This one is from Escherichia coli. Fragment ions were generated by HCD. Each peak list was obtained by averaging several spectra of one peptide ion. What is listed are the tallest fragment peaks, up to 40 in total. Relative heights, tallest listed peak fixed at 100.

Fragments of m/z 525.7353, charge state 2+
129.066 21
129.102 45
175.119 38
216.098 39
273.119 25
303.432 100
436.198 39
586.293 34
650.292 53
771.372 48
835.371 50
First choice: TNGQDVNM[Oxidation]R (confidence 99%)
Calculated monoisotopic mass: 1049.4560 Da | Bonds covered: 5 of 8 | Order not fixed by the main ion series: T1-N2, D5-V6, N7-M8
Peak annotations: 175.119 -> y1; 436.198 -> y3; 650.292 -> y5; 835.371 -> y7; 216.098 -> b2; 273.119 -> b3; 586.293 -> y5-CH4SO; 771.372 -> y7-CH4SO